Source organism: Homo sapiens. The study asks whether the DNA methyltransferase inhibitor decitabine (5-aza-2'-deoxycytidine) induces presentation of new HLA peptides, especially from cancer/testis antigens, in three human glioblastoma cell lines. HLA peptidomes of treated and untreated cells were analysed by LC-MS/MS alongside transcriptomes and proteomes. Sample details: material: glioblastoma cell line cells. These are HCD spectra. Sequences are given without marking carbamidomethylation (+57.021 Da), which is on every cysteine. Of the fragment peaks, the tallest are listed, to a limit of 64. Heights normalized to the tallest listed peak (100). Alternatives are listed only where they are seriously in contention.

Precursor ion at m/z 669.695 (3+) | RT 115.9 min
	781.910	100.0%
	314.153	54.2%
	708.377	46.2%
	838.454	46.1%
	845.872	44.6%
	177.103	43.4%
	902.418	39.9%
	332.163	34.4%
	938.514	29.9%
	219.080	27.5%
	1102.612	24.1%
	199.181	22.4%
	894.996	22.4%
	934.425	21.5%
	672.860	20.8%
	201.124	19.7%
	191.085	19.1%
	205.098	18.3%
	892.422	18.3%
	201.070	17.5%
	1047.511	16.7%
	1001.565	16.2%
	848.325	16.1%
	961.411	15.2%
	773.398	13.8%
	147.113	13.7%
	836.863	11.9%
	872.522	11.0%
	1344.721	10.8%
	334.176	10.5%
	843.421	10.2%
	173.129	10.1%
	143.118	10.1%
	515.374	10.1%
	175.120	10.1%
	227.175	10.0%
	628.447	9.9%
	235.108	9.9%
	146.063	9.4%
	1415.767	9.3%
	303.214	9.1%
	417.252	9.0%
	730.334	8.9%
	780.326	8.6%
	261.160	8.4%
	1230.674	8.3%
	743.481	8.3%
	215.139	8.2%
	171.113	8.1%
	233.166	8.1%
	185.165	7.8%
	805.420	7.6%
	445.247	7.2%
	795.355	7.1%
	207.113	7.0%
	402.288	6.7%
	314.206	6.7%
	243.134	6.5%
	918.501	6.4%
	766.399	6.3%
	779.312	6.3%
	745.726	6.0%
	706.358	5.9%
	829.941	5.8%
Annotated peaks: 781.91 = y13^2 | 314.15 = b3-H2O | 708.38 = y12^2 | 838.45 = y14^2 | 332.16 = b3 | 938.51 = y16^2 | 219.08 = b2 | 1102.61 = y9 | 199.18 = internal-LI-CO | 895.00 = y15^2 | 672.86 = y11^2 | 201.12 = internal-SL | 191.09 = a2 | 201.07 = b2-H2O | 1001.57 = y8 | 773.40 = y13-NH3^2 | 147.11 = y1 | 872.52 = y7 | 1344.72 = y11 | 173.13 = internal-SL-CO | 515.37 = y4 | 227.18 = internal-LI | 628.45 = y5 | 1415.77 = y12 | 303.21 = y2 | 417.25 = a4 | 261.16 = internal-IF | 1230.67 = y10 | 743.48 = y6 | 233.17 = internal-IF-CO | 445.25 = b4 | 402.29 = y3 | 314.21 = internal-SLI | 829.94 = y14-NH3^2
Candidates:
1) MSLIFANQTEEDILVRK (near certain, 99%)
PTMs: none
Molecular formula: C88H147N23O28S
Calculated monoisotopic mass: 2006.0507 Da
Backbone bonds with an ion: 16 of 16
Source protein: NADH-cytochrome b5 reductase 2 (CYB5R2, Q6BCY4)
Location: 179-195
Species: Homo sapiens